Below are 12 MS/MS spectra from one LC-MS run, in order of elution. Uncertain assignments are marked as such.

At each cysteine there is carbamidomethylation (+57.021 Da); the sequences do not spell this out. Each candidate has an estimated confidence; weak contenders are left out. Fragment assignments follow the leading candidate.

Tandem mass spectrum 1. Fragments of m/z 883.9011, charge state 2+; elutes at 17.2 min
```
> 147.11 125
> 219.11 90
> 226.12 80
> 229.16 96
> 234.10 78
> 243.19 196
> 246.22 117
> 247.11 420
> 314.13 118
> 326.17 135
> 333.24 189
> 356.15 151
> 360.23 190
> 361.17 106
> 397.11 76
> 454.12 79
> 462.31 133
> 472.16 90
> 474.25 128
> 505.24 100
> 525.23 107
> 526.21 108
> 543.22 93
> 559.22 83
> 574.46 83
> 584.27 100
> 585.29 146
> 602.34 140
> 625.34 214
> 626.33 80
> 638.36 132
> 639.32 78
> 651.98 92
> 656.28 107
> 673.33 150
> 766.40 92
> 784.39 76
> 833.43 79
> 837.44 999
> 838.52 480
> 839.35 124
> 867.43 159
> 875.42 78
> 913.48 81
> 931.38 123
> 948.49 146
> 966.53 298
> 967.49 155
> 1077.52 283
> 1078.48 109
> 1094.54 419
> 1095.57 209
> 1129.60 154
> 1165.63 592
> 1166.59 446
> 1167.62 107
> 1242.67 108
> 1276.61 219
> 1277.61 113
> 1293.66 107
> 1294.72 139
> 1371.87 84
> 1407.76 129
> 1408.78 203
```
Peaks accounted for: 147.11 -> y1+, 246.22 -> y2+, 333.24 -> y3+, 462.31 -> y4+, 625.34 -> y5+, 837.44 -> y7+, 966.53 -> y8+, 1094.54 -> y9+, 1165.63 -> y10+, 1293.66 -> y11+, 1407.76 -> y12+, 247.11 -> b2+, 360.23 -> b3+, 474.25 -> b4+, 602.34 -> b5+, 673.33 -> b6+, 948.49 -> y8-H2O+, 1077.52 -> y9-NH3+, 1276.61 -> y11-NH3+, 584.27 -> b5-H2O+, 585.29 -> b5-NH3+, 656.28 -> b6-NH3+, 784.39 -> b7-NH3+, 913.48 -> b8-NH3+, 219.11 -> a2+, 229.16 -> y2-NH3+ or b2-H2O+, 626.33 -> y5+ iso1, 838.52 -> y7+ iso1, 967.49 -> y8+ iso1, 1078.48 -> y9-NH3+ iso1, 1095.57 -> y9+ iso1, 1166.59 -> y10+ iso1, 1277.61 -> y11-NH3+ iso1
Leading candidate: MDINQAQEPDYESVK
Confidence: near certain, 99%
Next best: none
Mass error: +2.7 ppm; Explained intensity: 68%; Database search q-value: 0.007

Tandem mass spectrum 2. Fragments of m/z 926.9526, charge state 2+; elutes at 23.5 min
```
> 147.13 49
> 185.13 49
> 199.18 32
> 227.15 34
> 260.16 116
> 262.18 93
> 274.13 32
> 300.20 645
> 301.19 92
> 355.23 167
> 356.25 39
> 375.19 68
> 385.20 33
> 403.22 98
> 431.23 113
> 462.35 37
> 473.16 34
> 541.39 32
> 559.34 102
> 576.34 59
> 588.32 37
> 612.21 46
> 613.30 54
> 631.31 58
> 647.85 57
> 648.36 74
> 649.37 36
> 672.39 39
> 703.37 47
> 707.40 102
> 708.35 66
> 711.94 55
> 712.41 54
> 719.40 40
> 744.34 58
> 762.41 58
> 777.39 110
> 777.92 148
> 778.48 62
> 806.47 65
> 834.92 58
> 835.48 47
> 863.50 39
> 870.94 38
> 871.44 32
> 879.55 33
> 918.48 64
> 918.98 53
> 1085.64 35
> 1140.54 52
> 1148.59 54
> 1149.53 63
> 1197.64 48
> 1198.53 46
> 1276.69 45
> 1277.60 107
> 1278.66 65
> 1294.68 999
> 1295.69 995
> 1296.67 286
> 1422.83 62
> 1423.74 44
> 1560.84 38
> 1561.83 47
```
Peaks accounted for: 147.13 -> y1+, 262.18 -> y2+, 375.19 -> y3+, 462.35 -> y4+, 576.34 -> y5+, 707.40 -> y6+, 806.47 -> y7+, 1140.54 -> y10+, 1197.64 -> y11+, 1294.68 -> y12+, 647.85 -> y12++, 1422.83 -> y13+, 711.94 -> y13++, 777.39 -> y14++, 834.92 -> y15++, 185.13 -> b2+, 300.20 -> b3+, 431.23 -> b4+, 559.34 -> b5+, 1277.60 -> b12+, 1276.69 -> y12-H2O+, 541.39 -> b5-H2O+, 403.22 -> a4+, 1198.53 -> y11+ iso1, 1278.66 -> b12+ iso1, 1295.69 -> y12+ iso1, 1423.74 -> y13+ iso1
Leading candidate: IADMKPGGNYVMNSLDK
Confidence: near certain, 99%
Next best: none
Mass error: +2.6 ppm; Explained intensity: 65%; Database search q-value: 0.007

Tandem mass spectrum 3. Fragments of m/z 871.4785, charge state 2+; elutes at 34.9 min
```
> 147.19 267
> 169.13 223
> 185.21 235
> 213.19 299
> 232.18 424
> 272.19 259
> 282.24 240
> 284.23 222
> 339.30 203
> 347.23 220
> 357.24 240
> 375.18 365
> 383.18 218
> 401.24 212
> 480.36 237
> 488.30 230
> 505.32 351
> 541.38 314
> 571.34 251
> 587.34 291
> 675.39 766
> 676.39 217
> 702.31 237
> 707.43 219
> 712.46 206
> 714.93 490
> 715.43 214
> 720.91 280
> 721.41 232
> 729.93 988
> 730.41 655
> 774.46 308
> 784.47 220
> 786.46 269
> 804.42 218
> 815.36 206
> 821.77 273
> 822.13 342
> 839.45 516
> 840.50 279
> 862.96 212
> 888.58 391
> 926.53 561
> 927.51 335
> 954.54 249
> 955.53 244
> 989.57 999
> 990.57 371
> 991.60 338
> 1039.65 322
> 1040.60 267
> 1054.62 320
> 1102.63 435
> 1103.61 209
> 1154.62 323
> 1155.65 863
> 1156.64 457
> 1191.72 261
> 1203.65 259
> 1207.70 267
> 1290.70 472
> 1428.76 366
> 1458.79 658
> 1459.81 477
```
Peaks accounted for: 232.18 -> y2+, 347.23 -> y3+, 505.32 -> y5+, 675.39 -> y7+, 774.46 -> y8+, 888.58 -> y9+, 989.57 -> y10+, 1102.63 -> y11+, 1203.65 -> y12+, 1290.70 -> y13+, 1458.79 -> y15+, 729.93 -> y15++, 786.46 -> y16++, 284.23 -> b3+, 488.30 -> y5-NH3+, 720.91 -> y15-H2O++, 676.39 -> y7+ iso1, 990.57 -> y10+ iso1, 1103.61 -> y11+ iso1, 1459.81 -> y15+ iso1
Leading candidate: GLLPASTLTNVGITGN(deam)GR
Confidence: near certain, 98%
Next best: none
Mass error: +3.1 ppm; Explained intensity: 39%; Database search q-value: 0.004

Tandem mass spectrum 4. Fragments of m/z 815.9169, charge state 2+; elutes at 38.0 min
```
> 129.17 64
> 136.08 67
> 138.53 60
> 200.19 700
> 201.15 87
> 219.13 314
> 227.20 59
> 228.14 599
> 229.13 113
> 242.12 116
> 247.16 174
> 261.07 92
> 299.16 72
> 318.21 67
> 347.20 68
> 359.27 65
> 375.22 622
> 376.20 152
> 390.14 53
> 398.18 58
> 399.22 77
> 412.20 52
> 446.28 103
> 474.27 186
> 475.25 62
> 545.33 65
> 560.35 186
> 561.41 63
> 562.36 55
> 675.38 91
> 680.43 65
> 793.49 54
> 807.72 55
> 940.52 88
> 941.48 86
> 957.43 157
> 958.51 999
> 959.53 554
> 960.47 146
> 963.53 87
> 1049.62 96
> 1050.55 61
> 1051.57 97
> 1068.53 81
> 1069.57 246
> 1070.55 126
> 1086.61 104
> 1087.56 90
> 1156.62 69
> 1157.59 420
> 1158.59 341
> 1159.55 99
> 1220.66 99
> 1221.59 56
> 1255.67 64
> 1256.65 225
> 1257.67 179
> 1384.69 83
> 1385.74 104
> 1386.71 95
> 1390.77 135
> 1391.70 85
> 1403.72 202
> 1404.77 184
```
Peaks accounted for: 261.07 -> y2+, 390.14 -> y3+, 560.35 -> y5+, 675.38 -> y6+, 958.51 -> y8+, 1086.61 -> y9+, 1157.59 -> y10+, 1256.65 -> y11+, 1403.72 -> y12+, 228.14 -> b2+, 375.22 -> b3+, 474.27 -> b4+, 545.33 -> b5+, 129.17 -> y1-H2O+, 940.52 -> y8-H2O+, 1068.53 -> y9-H2O+, 1069.57 -> y9-NH3+, 1385.74 -> y12-H2O+, 200.19 -> a2+, 347.20 -> a3+, 446.28 -> a4+, 376.20 -> b3+ iso1, 475.25 -> b4+ iso1, 561.41 -> y5+ iso1, 959.53 -> y8+ iso1, 1070.55 -> y9-NH3+ iso1, 1087.56 -> y9+ iso1, 1158.59 -> y10+ iso1, 1257.67 -> y11+ iso1, 1404.77 -> y12+ iso1
Leading candidate: NIFVAQPWN(deam)GLENK
Confidence: near certain, 99%
Next best: none
Mass error: +2.5 ppm; Explained intensity: 69%

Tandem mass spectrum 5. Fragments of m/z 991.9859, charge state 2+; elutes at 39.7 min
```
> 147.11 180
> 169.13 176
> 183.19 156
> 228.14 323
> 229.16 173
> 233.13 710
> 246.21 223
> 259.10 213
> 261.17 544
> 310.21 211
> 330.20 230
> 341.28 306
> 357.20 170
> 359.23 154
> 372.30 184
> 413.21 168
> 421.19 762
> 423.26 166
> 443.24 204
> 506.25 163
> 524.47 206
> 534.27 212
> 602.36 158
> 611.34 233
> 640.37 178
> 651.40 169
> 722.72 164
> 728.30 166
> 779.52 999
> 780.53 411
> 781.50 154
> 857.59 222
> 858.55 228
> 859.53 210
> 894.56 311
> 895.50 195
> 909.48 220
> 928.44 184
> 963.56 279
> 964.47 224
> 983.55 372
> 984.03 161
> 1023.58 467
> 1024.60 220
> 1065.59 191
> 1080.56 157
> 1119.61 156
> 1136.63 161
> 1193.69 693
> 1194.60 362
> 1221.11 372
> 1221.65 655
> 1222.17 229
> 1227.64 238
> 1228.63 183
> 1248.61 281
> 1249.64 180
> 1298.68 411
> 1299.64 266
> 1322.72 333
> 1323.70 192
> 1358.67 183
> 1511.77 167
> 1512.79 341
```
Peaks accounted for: none
Leading candidate: none found

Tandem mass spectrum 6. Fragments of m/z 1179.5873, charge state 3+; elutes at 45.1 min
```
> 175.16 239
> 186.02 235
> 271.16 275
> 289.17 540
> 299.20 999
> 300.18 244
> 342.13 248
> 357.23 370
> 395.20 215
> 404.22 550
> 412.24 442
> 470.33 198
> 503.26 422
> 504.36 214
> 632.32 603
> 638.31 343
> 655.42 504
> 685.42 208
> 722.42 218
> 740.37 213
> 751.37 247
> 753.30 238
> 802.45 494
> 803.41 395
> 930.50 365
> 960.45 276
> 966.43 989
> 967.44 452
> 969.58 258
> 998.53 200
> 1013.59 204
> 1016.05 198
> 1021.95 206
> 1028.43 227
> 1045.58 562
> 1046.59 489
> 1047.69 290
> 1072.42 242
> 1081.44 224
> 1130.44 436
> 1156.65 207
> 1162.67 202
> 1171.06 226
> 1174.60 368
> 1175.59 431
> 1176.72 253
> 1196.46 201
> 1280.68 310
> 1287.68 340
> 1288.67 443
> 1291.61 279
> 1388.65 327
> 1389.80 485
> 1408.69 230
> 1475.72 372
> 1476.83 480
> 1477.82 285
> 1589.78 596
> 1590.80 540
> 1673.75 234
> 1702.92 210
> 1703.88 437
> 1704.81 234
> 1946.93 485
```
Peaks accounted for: 175.16 -> y1+, 470.33 -> b10++, 685.42 -> b20+++, 751.37 -> b8-H2O+, 1388.65 -> b14-H2O+, 342.13 -> a4+ or b7++, 998.53 -> a11+ or y26-H2O+++
Leading candidate: QLAGGVRSGLSYCGAHTIPQMQQNAEFIKMSR picked at isotope +1
Confidence: toss-up, 40%
Next best: none

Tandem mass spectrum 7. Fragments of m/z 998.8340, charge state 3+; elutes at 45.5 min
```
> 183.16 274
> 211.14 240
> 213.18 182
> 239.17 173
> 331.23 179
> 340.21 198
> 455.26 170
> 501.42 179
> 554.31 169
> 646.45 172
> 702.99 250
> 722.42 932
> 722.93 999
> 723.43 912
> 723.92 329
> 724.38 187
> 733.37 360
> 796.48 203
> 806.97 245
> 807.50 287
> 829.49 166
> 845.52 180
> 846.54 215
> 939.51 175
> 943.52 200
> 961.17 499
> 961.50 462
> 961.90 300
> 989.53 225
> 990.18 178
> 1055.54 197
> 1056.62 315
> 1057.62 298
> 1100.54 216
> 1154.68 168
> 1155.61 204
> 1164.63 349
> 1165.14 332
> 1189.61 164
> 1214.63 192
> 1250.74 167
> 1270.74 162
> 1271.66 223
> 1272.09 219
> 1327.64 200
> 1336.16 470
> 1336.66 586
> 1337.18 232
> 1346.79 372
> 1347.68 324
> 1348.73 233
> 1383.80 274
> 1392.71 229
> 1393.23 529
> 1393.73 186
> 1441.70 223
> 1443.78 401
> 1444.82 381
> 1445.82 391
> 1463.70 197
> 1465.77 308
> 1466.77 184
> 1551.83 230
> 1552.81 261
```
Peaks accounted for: 331.23 -> y3+, 501.42 -> y5+, 845.52 -> y9+, 1346.79 -> y14+, 1443.78 -> y15+, 722.42 -> y15++, 1056.62 -> y21++, 1164.63 -> y23++, 1271.66 -> y25++, 1336.16 -> y26++, 1392.71 -> y27++, 1441.70 -> y28++, 211.14 -> b2+, 796.48 -> b7+, 1055.54 -> b10+, 702.99 -> b13++, 1551.83 -> b14+, 1155.61 -> y23-H2O++, 1383.80 -> y27-H2O++, 183.16 -> a2+, 1154.68 -> b11+ or b22++, 1347.68 -> y14+ iso1, 1444.82 -> y15+ iso1, 1552.81 -> b14+ iso1
Leading candidate: IPIEDVESTAVLDFPPTSSEGTADVAALK, carrying a sodium ion in place of a proton (+21.982 Da) at an undetermined site
Confidence: very likely, 90%
Next best: none

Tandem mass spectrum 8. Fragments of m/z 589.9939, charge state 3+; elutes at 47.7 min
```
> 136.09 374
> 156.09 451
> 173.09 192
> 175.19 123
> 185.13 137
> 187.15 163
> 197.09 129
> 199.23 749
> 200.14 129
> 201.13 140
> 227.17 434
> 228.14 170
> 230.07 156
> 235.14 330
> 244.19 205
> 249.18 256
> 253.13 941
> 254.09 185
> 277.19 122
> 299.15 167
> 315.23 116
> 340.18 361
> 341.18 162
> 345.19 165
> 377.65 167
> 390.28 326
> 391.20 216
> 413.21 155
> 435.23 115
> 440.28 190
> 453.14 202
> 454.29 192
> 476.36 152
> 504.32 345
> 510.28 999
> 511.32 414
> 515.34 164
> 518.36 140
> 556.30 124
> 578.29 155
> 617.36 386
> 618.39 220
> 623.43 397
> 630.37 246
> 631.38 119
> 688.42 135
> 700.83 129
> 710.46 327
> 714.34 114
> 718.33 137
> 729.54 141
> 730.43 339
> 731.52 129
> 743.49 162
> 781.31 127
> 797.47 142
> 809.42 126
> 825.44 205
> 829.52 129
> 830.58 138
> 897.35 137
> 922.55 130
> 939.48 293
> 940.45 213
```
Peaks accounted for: 156.09 -> y1+, 253.13 -> y2+, 340.18 -> y3+, 453.14 -> y4+, 510.28 -> y5+, 623.43 -> y6+, 710.46 -> y7+, 825.44 -> y8+, 413.21 -> y8++, 939.48 -> y9+, 227.17 -> b2+, 390.28 -> b3+, 617.36 -> b6+, 730.43 -> b7+, 829.52 -> b8+, 235.14 -> y2-H2O+, 435.23 -> y4-H2O+, 199.23 -> a2+, 136.09 -> imm(Y), 511.32 -> y5+ iso1, 731.52 -> b7+ iso1, 940.45 -> y9+ iso1
Leading candidate: IIYLGGLVNDSLGLSPH
Confidence: near certain, 99%
Next best: none
Mass error: +1.8 ppm; Explained intensity: 55%; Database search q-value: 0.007

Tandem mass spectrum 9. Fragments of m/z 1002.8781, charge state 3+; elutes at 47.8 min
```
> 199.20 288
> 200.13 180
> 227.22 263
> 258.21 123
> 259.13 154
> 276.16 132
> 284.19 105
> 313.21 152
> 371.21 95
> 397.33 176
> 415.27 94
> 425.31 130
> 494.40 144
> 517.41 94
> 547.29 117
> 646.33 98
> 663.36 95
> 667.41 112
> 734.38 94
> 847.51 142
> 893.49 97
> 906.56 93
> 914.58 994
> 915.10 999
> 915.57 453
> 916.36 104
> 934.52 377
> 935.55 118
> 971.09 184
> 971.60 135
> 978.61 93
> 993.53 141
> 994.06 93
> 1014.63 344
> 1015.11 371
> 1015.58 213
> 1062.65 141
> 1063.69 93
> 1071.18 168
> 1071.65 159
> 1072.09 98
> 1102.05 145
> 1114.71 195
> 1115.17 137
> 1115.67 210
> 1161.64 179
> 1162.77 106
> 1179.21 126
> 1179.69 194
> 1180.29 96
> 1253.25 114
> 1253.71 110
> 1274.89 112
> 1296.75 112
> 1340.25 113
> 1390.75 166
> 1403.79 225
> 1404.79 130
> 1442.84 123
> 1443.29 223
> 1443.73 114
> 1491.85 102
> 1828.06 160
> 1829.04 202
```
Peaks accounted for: 494.40 -> y4+, 934.52 -> y8+, 1062.65 -> y9+, 1161.64 -> y10+, 1274.89 -> y11+, 1403.79 -> y12+, 1828.06 -> y16+, 914.58 -> y16++, 971.09 -> y17++, 1014.63 -> y18++, 1071.18 -> y19++, 1114.71 -> y20++, 1179.21 -> y21++, 227.22 -> b2+, 415.27 -> b4+, 978.61 -> b9+, 397.33 -> b4-H2O+, 847.51 -> b8-H2O+, 199.20 -> a2+, 935.55 -> y8+ iso1, 1063.69 -> y9+ iso1, 1162.77 -> y10+ iso1, 1404.79 -> y12+ iso1, 1829.04 -> y16+ iso1
Leading candidate: IITSSFESLSIPNNVEIVKPDIDFTVK picked at isotope +1
Confidence: likely, 65%
Next best: IITSSFESLSIPNN(deam)VEIVKPDIDFTVK, long shot, 20%; IITSSFESLSIPN(deam)NVEIVKPDIDFTVK, long shot, 10%

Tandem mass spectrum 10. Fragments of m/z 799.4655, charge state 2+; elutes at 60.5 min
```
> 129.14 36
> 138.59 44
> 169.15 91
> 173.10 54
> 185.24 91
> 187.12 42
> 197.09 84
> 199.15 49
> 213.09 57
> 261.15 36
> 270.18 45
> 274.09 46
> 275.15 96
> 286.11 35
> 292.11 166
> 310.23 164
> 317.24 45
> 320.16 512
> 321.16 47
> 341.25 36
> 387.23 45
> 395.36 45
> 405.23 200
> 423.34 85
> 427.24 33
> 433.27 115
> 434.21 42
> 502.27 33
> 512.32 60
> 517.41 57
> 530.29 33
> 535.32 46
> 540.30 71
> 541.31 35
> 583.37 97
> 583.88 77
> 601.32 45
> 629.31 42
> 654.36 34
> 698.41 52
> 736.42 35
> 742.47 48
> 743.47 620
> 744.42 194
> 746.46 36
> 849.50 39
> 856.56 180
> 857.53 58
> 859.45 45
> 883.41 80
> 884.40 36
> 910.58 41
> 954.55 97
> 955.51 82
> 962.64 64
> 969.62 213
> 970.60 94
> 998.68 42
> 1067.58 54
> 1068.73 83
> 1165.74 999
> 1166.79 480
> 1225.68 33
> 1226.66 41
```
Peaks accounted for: 317.24 -> y3+, 517.41 -> y5+, 743.47 -> y7+, 856.56 -> y8+, 969.62 -> y9+, 1068.73 -> y10+, 1165.74 -> y11+, 583.37 -> y11++, 173.10 -> b2+, 320.16 -> b3+, 433.27 -> b4+, 530.29 -> b5+, 742.47 -> b7+, 129.14 -> y1-H2O+, 187.12 -> y2-NH3+, 512.32 -> b5-H2O+, 292.11 -> a3+, 405.23 -> a4+, 502.27 -> a5+, 601.32 -> a6+, 434.21 -> b4+ iso1, 744.42 -> y7+ iso1, 857.53 -> y8+ iso1, 970.60 -> y9+ iso1, 1166.79 -> y11+ iso1
Leading candidate: N(deam)GFLPVLIPESLLGK
Confidence: near certain, 98%
Next best: none
Mass error: +2.3 ppm; Explained intensity: 67%; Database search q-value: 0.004

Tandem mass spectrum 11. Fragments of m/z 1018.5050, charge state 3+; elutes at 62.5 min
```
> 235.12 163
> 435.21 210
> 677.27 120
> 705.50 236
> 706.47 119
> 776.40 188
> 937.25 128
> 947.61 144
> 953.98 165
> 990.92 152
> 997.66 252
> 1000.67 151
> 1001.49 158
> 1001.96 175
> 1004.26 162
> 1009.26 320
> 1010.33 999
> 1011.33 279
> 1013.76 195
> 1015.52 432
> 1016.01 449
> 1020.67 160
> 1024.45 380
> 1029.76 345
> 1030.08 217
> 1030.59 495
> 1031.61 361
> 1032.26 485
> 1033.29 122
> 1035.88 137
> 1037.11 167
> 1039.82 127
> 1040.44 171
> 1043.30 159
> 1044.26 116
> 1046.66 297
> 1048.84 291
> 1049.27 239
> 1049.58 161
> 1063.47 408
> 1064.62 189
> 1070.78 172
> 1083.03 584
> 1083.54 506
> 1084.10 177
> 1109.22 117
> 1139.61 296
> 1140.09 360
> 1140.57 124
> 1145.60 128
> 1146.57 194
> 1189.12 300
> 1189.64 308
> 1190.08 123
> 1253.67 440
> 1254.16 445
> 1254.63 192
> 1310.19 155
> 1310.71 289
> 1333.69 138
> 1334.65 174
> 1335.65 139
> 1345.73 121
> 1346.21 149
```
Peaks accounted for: 705.50 -> y6+, 1030.59 -> y9+, 1145.60 -> y10+, 1333.69 -> y12+, 1083.03 -> y20++, 1139.61 -> y21++, 1189.12 -> y22++, 1253.67 -> y23++, 1310.19 -> y24++, 1345.73 -> y25++, 235.12 -> b2+, 435.21 -> b4+, 677.27 -> b6+, 776.40 -> b7+, 706.47 -> y6+ iso1, 1031.61 -> y9+ iso1
Leading candidate: YAEALEVIPLTIAENAGMDPIDTMANLR and a sodium ion in place of a proton (+21.982 Da), position not fixed by the fragments
Confidence: toss-up, 40%
Next best: none

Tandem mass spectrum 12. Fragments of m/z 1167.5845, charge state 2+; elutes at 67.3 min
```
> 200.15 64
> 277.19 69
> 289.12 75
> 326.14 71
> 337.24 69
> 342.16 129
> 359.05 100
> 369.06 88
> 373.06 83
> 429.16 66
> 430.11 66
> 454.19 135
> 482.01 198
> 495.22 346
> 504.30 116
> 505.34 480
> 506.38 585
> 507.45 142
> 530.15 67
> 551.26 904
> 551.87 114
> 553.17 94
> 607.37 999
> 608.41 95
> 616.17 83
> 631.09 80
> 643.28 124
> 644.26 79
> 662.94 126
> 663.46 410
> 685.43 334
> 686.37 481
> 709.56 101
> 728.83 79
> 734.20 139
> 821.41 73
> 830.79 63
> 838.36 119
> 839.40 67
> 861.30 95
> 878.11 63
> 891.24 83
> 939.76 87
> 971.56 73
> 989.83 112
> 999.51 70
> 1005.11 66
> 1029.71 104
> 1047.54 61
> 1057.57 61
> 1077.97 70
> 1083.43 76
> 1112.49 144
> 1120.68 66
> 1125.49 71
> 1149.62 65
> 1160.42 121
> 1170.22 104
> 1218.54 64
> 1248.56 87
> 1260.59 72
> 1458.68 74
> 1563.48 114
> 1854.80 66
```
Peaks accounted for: 1047.54 -> y10+, 553.17 -> y11++, 1218.54 -> y12+, 495.22 -> b4+, 359.05 -> y4-NH3+, 686.37 -> y7-H2O+, 1029.71 -> y10-H2O+
Leading candidate: TMYVFSTLDGNGMIVKSIDGGK picked at isotope +1
Confidence: toss-up, 55%
Next best: none

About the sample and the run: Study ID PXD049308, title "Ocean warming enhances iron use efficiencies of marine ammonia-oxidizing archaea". In terms of species, the sample is from Nitrosopumilus maritimus SCM1. Conditions of this sample: strain: SCM1; material: whole cells; medium: trace metal clean medium with 1 mM ammonia. The protein sample was treated with trypsin for digestion. What were the spectra measured on? Orbitrap Fusion. Low-resolution MS/MS; allow 0.5 m/z on fragment masses.